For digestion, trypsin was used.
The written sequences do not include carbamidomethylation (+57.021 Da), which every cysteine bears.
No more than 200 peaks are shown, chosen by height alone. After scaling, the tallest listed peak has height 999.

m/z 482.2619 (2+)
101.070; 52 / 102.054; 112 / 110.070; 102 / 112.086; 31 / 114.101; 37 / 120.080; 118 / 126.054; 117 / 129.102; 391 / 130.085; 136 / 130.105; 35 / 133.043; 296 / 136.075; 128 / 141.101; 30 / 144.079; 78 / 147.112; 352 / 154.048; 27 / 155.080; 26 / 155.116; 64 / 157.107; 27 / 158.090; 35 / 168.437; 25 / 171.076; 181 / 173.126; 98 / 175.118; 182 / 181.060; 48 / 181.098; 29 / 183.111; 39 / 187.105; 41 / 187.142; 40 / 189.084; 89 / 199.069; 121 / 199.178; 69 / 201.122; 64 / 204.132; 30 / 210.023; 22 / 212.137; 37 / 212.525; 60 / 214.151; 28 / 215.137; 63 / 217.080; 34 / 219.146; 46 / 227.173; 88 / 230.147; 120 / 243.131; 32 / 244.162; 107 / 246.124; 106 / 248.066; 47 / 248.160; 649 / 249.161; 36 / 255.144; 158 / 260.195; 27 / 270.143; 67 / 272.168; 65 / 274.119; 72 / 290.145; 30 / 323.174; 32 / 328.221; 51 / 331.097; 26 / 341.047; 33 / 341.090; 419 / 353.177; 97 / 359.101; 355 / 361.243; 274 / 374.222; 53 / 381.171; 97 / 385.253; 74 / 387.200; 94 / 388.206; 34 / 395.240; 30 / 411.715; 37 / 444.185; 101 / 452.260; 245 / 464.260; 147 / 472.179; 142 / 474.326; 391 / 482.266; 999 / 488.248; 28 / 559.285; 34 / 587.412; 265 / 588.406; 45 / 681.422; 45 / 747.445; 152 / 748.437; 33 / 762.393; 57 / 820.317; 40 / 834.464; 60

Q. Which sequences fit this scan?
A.
  ESCILITK - 99%

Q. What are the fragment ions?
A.
y1 147.112
y2 248.160
y3 361.243
y4 474.326
y5 587.412
y6 747.445
y6^2 374.222
y7 834.464
b2 217.080
y1-H2O 129.102
y1-NH3 130.085
y2-H2O 230.147
b2-H2O 199.069
b3-H2O 359.101
b4-H2O 472.179
a1 102.054
a2 189.084
precursor^2 482.266
int(LIT) 328.221
int(CIL) 387.200
immonium C(cam) 133.043
y1-H2O isotope 130.105
y2 isotope 249.161
int(CIL) isotope 388.206
y5 isotope 588.406
y6 isotope 748.437

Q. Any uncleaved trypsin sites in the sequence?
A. Count: 0.